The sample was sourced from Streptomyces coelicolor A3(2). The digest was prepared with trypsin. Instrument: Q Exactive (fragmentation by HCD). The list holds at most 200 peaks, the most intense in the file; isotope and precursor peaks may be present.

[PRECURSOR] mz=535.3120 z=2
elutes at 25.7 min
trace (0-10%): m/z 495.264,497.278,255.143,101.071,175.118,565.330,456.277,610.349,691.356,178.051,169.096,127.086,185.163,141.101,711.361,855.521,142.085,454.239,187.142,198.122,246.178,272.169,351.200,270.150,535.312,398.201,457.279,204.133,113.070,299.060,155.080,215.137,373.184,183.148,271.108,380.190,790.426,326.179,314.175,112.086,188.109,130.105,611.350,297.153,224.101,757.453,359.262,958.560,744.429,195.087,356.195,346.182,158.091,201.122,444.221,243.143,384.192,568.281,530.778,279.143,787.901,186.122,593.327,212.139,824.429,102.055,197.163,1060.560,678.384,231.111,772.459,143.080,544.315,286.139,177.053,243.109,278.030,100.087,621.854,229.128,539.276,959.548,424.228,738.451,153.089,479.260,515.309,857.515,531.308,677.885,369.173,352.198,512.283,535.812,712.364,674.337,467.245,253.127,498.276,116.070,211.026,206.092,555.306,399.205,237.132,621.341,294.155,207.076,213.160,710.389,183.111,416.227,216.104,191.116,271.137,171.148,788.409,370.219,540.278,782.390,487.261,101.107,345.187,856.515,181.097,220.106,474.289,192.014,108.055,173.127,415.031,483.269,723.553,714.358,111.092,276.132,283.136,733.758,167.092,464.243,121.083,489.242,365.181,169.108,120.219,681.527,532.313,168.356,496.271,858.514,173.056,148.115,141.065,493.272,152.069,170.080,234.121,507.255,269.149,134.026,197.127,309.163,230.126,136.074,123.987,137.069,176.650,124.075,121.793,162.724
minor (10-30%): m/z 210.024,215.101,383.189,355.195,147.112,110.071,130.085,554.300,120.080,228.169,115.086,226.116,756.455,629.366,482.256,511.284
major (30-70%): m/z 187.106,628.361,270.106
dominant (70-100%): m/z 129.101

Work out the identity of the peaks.
ion	m/z
y1 +K	147.112
y2 +V	246.178
y3 +I	359.262
y4 +D	474.289
y5 +G	531.308
y6 +P	628.361
y7 +K	756.455
y8 +V	855.521
b2 +DV	215.101
b7	711.361
y1-H2O	129.101
y1-NH3	130.085
y2-H2O	228.169
y4-H2O	456.277
y6-H2O	610.349
y7-H2O	738.451
y7-NH3²⁺	370.219
a2	187.106
precursor²⁺	535.312
internal-PGD	270.106
internal-GDI	286.139
internal-PGDI	383.189
internal-KPGD	398.201
internal-PGDIV	482.256
imm K	101.107
y1-H2O M+1	130.105
y1 M+1	148.115
a2 M+1	188.109
b2 M+1	216.104
internal-PGD M+1	271.108
internal-PGDI M+1	384.192
internal-KPGD M+1	399.205
y4-H2O M+1	457.279
y5 M+1	532.313
precursor²⁺ M+1	535.812
y6-H2O M+1	611.350
y6 M+1	629.366
b7 M+1	712.364
y7 M+1	757.453

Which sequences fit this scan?
1. DVVKPGDIVK (confident)